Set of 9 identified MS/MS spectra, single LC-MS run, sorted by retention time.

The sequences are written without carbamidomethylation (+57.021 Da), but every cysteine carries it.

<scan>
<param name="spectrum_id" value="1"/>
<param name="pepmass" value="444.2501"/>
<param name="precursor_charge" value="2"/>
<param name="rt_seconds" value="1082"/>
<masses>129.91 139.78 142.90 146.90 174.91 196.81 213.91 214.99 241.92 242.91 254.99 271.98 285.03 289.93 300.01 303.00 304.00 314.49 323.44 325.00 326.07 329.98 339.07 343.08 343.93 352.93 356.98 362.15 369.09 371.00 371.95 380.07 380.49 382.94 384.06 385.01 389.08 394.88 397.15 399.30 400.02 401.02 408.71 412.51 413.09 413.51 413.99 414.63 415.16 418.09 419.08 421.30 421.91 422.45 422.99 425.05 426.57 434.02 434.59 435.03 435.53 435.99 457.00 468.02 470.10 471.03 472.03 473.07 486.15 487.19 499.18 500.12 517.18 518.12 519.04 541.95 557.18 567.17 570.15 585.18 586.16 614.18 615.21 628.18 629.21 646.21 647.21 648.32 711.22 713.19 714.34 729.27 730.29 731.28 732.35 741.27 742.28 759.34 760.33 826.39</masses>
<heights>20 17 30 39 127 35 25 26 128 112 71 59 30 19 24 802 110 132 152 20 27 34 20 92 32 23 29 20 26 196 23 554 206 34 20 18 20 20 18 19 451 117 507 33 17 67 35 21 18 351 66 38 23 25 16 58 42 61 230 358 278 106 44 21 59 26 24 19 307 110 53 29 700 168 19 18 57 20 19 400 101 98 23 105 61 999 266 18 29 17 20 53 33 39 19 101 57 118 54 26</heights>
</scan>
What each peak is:
646.21  y5
303.00  y2
517.18  y4
380.07  y6++
408.71  y7++
585.18  b6
435.03  precursor-H2O++
418.09  y3
647.21  y5 isotope
371.00  b4
518.12  y4 isotope
241.92  b3
759.34  y6
628.18  y5-H2O
741.27  b7
586.16  b6 isotope
343.08  a4
419.08  y3 isotope
470.10  b5
557.18  a6
760.33  y6 isotope
499.18  y4-H2O
146.90  y1
285.03  y2-H2O
371.95  b4 isotope
129.91  y1-NH3
567.17  b6-H2O
Rank 1: AGIEVDRK
Match confidence: 99%

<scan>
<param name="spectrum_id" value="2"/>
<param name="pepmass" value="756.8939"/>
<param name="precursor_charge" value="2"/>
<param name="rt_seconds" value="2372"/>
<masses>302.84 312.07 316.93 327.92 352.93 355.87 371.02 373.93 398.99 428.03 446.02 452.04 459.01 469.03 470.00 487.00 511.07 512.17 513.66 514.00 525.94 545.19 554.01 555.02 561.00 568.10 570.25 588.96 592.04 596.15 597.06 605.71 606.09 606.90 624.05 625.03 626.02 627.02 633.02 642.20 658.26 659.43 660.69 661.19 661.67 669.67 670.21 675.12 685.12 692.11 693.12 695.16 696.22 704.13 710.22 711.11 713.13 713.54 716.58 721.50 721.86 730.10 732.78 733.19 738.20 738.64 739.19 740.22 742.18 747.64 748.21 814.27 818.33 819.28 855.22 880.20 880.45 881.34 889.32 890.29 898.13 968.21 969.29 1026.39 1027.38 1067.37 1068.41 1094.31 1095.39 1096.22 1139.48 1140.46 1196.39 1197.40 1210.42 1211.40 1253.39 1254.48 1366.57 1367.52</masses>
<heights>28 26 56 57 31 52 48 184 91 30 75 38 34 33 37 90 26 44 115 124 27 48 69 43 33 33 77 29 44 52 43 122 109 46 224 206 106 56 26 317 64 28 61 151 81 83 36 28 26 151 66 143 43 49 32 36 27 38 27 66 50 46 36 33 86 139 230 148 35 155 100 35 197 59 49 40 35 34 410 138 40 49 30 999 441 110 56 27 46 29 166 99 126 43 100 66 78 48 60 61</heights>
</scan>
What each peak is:
1026.39  y9
1027.38  y9 isotope
889.32  y8
624.05  b6
818.33  y7
373.93  b4
1139.48  y10
747.64  precursor-H2O++
695.16  b7
890.29  y8 isotope
1196.39  b11
605.71  y11++
513.66  y9++
1067.37  b10
606.09  b6-H2O
1210.42  y11
1140.46  y10 isotope
487.00  b5
669.67  y12++
1253.39  b12
446.02  y4
1211.40  y11 isotope
658.26  y6
1367.52  b13 isotope
1366.57  b13
819.28  y7 isotope
1068.41  b10 isotope
596.15  a6
855.22  b8
1254.48  b12 isotope
545.19  y5
606.90  b6-H2O isotope
1197.40  b11 isotope
696.22  b7 isotope
470.00  b5-NH3
459.01  a5
469.03  b5-H2O
659.43  y6 isotope
Rank 1: SSQAIHACLVEGLK
Match confidence: 99%

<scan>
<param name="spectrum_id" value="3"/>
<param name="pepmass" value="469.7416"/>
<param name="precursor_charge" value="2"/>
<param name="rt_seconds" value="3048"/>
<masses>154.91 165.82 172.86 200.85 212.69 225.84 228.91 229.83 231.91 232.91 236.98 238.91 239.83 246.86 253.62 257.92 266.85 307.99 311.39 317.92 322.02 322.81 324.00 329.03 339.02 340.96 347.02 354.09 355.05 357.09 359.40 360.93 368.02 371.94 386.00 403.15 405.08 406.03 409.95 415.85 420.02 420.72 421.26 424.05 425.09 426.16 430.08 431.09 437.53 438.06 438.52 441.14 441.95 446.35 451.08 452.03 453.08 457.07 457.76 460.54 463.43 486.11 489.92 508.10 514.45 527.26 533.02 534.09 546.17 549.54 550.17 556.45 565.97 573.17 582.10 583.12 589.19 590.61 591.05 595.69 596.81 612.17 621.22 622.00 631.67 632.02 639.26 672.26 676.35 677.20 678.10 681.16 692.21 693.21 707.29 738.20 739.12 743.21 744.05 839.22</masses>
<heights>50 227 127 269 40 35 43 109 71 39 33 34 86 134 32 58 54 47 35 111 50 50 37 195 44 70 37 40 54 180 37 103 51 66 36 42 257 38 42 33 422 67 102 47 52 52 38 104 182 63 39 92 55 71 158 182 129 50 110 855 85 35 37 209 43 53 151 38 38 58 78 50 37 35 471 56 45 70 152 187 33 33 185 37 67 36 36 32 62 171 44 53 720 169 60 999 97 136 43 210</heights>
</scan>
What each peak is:
460.54  precursor-H2O++
692.21  y6
420.02  y7++
839.22  y7
508.10  y4
621.22  y5
693.21  y6 isotope
246.86  b2
317.92  b3
431.09  b4
360.93  y3
231.91  y2
707.29  b6
228.91  b2-H2O
Rank 1: VM(+15.99)ALFEGR
Match confidence: 95%

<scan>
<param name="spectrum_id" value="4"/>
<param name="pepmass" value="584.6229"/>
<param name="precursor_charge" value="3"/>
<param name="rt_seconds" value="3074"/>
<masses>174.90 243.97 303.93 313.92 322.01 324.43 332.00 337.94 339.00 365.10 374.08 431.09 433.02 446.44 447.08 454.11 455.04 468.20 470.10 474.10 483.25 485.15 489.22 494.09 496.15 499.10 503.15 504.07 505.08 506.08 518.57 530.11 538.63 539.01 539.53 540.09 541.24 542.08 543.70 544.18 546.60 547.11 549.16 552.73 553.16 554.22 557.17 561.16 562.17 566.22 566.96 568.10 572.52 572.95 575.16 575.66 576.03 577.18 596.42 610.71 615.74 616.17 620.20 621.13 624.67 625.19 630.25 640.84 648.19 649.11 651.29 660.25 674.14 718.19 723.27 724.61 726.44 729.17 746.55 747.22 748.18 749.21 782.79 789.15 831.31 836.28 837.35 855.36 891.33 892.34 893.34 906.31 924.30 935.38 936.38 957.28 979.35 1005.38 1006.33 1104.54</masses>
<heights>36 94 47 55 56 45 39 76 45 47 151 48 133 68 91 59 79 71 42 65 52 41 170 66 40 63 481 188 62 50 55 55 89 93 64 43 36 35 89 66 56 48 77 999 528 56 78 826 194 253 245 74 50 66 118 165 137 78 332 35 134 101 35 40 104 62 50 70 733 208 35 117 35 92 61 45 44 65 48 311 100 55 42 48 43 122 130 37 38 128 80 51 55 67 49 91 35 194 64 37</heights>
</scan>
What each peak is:
552.73  b11++
561.16  y5
648.19  y6
503.15  b10++
596.42  b12++
747.22  y7
566.22  y11++
649.11  y6 isotope
562.17  y5 isotope
1005.38  b10
374.08  y7++
615.74  b13-H2O++
433.02  y3
892.34  b9
660.25  b14++
624.67  b13++
748.18  y7 isotope
447.08  b9++
543.70  b11-H2O++
893.34  b9 isotope
1006.33  b10 isotope
621.13  b6
1104.54  b11
Rank 1: GSEHPLAEAIVSGAEER
Match confidence: 99%

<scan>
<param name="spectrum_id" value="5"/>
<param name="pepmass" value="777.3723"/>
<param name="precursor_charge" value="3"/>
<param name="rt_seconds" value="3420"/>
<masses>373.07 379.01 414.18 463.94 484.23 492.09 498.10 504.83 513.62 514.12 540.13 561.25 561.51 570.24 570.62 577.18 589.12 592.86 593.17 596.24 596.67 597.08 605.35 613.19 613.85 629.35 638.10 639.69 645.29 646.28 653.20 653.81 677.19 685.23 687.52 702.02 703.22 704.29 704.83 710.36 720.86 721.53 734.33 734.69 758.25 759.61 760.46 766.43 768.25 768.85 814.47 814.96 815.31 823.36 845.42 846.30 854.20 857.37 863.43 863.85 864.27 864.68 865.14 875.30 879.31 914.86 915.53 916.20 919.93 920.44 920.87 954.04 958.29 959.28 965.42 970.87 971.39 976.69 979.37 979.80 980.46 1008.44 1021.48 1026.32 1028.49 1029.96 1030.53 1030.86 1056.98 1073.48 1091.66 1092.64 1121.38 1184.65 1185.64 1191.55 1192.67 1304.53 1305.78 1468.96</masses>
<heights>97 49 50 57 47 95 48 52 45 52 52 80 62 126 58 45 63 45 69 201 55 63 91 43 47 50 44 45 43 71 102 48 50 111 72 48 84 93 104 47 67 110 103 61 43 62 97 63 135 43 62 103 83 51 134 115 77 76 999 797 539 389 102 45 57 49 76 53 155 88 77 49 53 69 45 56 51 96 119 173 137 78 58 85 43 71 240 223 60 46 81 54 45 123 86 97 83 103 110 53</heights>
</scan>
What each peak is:
863.43  y8
596.24  b11++
979.80  b18++
845.42  y8-H2O
570.24  y10++
734.33  b13++
653.20  b12++
1191.55  b11
373.07  y3
1026.32  y9
703.22  y7
1192.67  b11 isotope
1008.44  y9-H2O
814.47  b14++
629.35  y6-NH3
Rank 1: VEQLLADHDAVLYCGGSETPR
Match confidence: 99%

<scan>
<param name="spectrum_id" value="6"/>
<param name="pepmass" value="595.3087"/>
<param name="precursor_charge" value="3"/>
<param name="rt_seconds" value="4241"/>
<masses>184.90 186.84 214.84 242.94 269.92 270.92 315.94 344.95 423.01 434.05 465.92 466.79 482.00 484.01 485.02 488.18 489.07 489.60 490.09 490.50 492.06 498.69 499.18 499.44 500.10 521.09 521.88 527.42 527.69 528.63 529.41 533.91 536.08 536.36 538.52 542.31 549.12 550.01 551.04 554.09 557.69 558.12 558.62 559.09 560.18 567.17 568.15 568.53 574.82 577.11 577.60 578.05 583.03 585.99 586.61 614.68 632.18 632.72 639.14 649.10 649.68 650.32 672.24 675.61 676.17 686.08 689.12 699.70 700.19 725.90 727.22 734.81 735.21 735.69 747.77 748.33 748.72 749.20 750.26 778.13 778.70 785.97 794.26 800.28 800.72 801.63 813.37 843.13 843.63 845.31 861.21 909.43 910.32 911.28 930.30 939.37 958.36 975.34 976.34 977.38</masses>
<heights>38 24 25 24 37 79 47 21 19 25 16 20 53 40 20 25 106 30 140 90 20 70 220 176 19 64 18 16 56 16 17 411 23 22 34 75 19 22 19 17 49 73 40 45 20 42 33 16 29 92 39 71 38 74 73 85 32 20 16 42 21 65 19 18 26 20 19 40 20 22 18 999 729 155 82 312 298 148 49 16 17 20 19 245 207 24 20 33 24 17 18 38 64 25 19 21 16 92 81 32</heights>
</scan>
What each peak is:
734.81  y13++
533.91  y14+++
748.33  y7
800.28  y14++
490.50  y13+++
747.77  b14++
521.09  y5
939.37  b8
Rank 1: ALMPYLHLPVQSGSDR
Match confidence: 99%

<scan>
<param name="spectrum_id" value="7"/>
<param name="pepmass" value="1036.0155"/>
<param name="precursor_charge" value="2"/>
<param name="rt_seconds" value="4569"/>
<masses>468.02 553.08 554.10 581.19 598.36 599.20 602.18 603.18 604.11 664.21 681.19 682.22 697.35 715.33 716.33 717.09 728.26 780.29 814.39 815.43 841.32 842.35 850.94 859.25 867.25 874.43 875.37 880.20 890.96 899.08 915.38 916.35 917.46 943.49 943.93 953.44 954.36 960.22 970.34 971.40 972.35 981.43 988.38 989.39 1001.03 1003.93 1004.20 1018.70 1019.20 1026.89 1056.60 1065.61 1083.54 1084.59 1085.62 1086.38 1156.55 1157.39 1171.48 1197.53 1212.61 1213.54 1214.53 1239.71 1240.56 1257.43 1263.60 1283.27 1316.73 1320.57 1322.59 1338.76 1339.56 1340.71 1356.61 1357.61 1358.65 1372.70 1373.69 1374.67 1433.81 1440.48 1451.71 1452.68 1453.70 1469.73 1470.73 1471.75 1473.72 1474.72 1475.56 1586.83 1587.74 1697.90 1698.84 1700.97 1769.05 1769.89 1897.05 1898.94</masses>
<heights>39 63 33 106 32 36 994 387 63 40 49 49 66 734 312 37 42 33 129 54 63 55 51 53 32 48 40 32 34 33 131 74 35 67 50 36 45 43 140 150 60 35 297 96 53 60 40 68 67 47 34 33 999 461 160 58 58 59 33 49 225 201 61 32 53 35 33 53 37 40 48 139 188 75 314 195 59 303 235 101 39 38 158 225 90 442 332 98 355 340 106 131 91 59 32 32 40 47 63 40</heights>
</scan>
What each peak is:
1083.54  y10
602.18  y5
715.33  y6
1084.59  y10 isotope
1469.73  b14
603.18  y5 isotope
1473.72  y13
1474.72  y13 isotope
1470.73  b14 isotope
1356.61  b13
716.33  y6 isotope
1372.70  y12
988.38  b9
1373.69  y12 isotope
1212.61  y11
1452.68  b14-NH3
1213.54  y11 isotope
1357.61  b13 isotope
1339.56  b13-NH3
1451.71  b14-H2O
971.40  b9-NH3
970.34  b9-H2O
915.38  y8
1586.83  y14
814.39  y7
581.19  b6-NH3
989.39  b9 isotope
1587.74  y14 isotope
1453.70  b14-NH3 isotope
1340.71  b13-NH3 isotope
916.35  y8 isotope
943.49  y17++
697.35  y6-H2O
841.32  b8-H2O
972.35  b9-NH3 isotope
1697.90  b16
1156.55  b11
815.43  y7 isotope
859.25  b8
1240.56  b12-NH3
682.22  b7-NH3
1257.43  b12
1065.61  y10-H2O
1698.84  b16 isotope
598.36  b6
Rank 1: ANGELLTCEPATVLPMAQR
Match confidence: 99%

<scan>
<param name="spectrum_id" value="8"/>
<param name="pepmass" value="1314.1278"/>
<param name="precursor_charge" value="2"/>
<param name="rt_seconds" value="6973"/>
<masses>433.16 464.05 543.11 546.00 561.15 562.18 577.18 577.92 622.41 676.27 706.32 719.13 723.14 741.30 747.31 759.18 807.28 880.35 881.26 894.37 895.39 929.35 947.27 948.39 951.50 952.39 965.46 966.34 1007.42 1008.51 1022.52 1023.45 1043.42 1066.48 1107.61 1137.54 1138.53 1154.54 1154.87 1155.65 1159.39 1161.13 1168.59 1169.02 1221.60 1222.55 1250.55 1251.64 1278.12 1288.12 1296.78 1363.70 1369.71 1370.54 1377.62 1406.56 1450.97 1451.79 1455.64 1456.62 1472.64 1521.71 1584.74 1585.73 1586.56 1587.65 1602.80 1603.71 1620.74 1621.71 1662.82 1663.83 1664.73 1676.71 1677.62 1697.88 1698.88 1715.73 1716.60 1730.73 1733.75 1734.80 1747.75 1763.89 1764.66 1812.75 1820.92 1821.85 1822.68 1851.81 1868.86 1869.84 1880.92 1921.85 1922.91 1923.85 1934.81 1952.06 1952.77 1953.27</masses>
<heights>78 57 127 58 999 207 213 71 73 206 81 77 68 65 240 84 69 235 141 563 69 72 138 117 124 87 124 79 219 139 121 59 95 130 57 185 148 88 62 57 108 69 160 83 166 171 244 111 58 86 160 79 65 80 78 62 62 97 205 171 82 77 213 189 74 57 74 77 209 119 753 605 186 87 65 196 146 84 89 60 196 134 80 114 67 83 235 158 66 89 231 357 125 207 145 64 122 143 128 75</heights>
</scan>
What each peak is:
561.15  y5
894.37  y8
747.31  y7
1868.86  y17
1007.42  y9
1584.74  y14
1620.74  b16
562.18  y5 isotope
676.27  y6
1455.64  y13
1733.75  b17
1697.88  y15
1585.73  y14 isotope
1456.62  y13 isotope
1221.60  y11
1698.88  y15 isotope
1008.51  y9 isotope
1734.80  b17 isotope
1880.92  b18
1934.81  b19-NH3
1621.71  b16 isotope
1043.42  b11
1851.81  y17-NH3
1716.60  b17-H2O isotope
1154.54  b12-H2O
759.18  b8
1715.73  b17-H2O
1521.71  b15
1602.80  b16-H2O
895.39  y8 isotope
741.30  b8-H2O
1406.56  b14
464.05  y4
Rank 1: DATDLGSVGNLESFDVLFADPPYGK
Match confidence: 99%

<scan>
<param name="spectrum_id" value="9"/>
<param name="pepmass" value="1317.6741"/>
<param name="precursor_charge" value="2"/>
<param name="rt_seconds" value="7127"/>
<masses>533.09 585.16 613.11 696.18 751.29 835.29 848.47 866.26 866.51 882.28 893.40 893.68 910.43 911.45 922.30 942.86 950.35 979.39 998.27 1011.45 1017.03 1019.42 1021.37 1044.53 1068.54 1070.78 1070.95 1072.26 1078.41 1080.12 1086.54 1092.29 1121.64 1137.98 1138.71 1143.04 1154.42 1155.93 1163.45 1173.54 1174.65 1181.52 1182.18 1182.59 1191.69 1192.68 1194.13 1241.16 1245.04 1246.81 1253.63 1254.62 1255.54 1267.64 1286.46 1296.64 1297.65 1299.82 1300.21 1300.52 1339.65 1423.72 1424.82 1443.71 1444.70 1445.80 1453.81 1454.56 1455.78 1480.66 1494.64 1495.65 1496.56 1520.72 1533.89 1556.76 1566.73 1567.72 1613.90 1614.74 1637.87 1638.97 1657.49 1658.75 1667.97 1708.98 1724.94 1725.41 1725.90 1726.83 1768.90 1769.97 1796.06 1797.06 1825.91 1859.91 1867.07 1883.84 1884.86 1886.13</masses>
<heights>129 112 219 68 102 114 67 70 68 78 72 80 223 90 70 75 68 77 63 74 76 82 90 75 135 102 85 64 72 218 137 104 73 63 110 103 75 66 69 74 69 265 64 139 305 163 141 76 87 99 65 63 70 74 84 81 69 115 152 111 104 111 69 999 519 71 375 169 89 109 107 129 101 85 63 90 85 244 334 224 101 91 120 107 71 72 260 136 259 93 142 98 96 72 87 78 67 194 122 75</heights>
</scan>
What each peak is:
1453.81  b13
1181.52  y11
1724.94  y16
910.43  b8
613.11  b5
1080.12  y20++
1883.84  b17
1768.90  b16
1068.54  y10
533.09  y5
1884.86  b17 isotope
585.16  a5
1480.66  y14
751.29  y7
1637.87  b15
1769.97  b16 isotope
1796.06  y17
1638.97  b15 isotope
911.45  b8 isotope
1566.73  b14
1296.64  y12
1154.42  b10
1267.64  b11
1011.45  y19++
1797.06  y17 isotope
893.40  b8-NH3
866.26  y8
1297.65  y12 isotope
1163.45  y11-H2O
848.47  y8-H2O
Rank 1: FTLNHPEAPFLADLAMDFASIVSK
Match confidence: 90%

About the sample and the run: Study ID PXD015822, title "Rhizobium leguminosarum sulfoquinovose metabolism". The origin of the sample is Rhizobium cf. leguminosarum. Conditions of this sample: material: whole cell lysate; treatment: sulfoquinovose. Protein digestion was performed with trypsin. The fragmentation method was CID, and the measurements were made on LTQ Orbitrap Elite. MS2 resolution: low (0.5 m/z tolerance).